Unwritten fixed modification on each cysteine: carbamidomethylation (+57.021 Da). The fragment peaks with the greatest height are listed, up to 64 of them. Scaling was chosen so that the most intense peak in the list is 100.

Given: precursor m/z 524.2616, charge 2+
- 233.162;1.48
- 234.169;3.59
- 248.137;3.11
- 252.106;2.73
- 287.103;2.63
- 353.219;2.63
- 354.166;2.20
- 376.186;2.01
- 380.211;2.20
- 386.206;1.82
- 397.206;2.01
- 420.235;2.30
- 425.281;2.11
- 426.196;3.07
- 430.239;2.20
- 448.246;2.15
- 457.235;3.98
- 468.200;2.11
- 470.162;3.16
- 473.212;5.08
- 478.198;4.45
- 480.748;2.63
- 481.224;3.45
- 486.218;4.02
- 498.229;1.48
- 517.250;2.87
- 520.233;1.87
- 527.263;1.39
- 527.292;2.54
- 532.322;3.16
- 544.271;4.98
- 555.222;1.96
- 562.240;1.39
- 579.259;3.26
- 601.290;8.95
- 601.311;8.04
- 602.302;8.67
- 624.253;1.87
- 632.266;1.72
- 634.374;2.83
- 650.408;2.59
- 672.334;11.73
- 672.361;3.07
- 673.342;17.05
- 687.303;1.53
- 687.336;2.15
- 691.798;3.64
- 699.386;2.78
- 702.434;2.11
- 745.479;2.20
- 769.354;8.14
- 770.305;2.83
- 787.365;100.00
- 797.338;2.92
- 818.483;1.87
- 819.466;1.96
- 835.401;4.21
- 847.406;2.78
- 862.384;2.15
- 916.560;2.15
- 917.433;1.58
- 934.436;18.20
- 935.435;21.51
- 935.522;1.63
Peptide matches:
1. LFDAGFSYK (prob. 99%)
Modified residues: none; Theoretical neutral mass: 1046.5073 Da; Explained intensity: 52%; Cleavages seen: 6 of 8; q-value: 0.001; Precursor neutral mass: 1046.509 Da; Residues whose order the peaks leave open: S7-K9
Peaks accounted for:
  233.16 a2
  376.19 b3
  397.21 y3
  544.27 y4
  601.29 y5
  672.33 y6
  769.35 y7-18
  787.37 y7
  934.44 y8
  935.44 y8+i

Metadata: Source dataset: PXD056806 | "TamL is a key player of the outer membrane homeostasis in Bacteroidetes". The sample was obtained from Flavobacterium johnsoniae. The sample: medium: CYE medium. The digest was prepared with trypsin. Which instrument? timsTOF Pro.